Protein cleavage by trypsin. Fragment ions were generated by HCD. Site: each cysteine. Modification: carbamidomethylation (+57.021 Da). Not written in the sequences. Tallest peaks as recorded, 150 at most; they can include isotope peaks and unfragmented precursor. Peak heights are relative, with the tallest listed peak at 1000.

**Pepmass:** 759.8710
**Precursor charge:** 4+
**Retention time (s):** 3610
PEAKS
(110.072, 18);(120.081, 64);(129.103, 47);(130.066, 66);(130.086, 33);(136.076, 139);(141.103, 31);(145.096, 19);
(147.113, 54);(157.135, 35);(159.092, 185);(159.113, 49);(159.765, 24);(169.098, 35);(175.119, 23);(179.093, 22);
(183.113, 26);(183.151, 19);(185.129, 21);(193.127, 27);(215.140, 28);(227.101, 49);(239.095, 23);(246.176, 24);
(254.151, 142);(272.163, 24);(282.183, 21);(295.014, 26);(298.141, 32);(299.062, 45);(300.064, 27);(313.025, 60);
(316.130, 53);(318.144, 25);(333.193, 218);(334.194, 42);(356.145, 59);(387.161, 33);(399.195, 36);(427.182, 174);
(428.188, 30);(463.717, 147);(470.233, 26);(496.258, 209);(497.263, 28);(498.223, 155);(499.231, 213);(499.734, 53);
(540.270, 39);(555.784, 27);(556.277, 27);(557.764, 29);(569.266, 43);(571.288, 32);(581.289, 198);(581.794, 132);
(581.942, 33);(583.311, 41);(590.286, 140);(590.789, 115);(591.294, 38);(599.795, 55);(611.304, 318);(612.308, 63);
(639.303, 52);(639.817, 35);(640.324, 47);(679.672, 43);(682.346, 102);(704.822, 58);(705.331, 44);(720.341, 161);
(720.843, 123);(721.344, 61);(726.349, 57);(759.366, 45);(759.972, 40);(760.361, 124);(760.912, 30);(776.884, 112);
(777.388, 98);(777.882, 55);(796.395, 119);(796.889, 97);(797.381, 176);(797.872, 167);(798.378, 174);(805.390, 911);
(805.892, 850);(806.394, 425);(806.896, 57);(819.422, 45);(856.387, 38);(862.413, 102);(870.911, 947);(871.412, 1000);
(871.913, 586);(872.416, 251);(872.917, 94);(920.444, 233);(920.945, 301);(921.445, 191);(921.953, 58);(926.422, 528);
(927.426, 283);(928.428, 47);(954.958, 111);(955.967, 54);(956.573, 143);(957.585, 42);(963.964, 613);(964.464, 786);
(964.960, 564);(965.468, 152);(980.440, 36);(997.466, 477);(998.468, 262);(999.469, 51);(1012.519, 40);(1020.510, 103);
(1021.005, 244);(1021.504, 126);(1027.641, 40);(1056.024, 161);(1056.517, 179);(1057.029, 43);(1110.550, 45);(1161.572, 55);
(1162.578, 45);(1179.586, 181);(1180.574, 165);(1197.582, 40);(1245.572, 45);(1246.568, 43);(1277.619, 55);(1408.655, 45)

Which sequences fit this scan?
APEEAIWEALSVMGLYDGREHSVYWK
Posterior probability: 85%
Could also be: PAEEAIWEALSVMGLYDGREHSVYWK, 15%
The order of two neighbouring residues is in doubt.

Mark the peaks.
y14²⁺ isotope	871.412
y14²⁺	870.911
y13²⁺	805.390
y13²⁺ isotope	805.892
y16²⁺ isotope	964.464
y16²⁺	963.964
y14²⁺ 2nd isotope	871.913
y16²⁺ 2nd isotope	964.960
b8	926.422
b9	997.466
y13²⁺ 2nd isotope	806.394
b6	611.304
y15²⁺ isotope	920.945
b8 isotope	927.426
b9 isotope	998.468
y14²⁺ 3rd isotope	872.416
y17²⁺ isotope	1021.005
y15²⁺	920.444
y2	333.193
y3	496.258
y9²⁺	581.289
y15²⁺ 2nd isotope	921.445
immonium W	159.092
b11-H2O	1179.586
y18²⁺ isotope	1056.517
b7	797.381
b4	427.182
b7 isotope	798.378
y11²⁺	720.341
y18²⁺	1056.024
b5	498.223
y16²⁺ 3rd isotope	965.468
int ALS-H2O	254.151
immonium Y	136.076
y9²⁺ isotope	581.794
y17²⁺ 2nd isotope	1021.504
y11²⁺ isotope	720.843
y13-H2O²⁺	796.395
y12²⁺	776.884
y16-H2O²⁺	954.958
y17²⁺	1020.510
y5	682.346
y14-NH3²⁺	862.413
y12²⁺ isotope	777.388
y13-H2O²⁺ isotope	796.889
b6 isotope	612.308
y11²⁺ 2nd isotope	721.344
int PEE	356.145
y15²⁺ 3rd isotope	921.953
int PEEAIW	726.349
y13²⁺ 3rd isotope	806.896
y9	1161.572
y1	147.113
int WE	316.130
b9 2nd isotope	999.469
int PE	227.101
y1-H2O	129.103
b8 2nd isotope	928.428
y9 isotope	1162.578
y6	819.422
b10	1110.550
y2 isotope	334.194
a6	583.311
b11	1197.582
int PEEAI	540.270
int AI-CO	157.135
b2	169.098
y1-NH3	130.086
b3	298.141
a2	141.103
b4 isotope	428.188
y3 isotope	497.263
int ALS	272.163
int AI	185.129
immonium H	110.072

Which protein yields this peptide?
Melanoma-associated antigen 8 (MAGEA8, P43361), residues 219 to 244.

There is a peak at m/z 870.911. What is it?
It is y14²⁺ at m/z 870.911: the last 14 residues (MGLYDGREHSVYWK), charge 2+.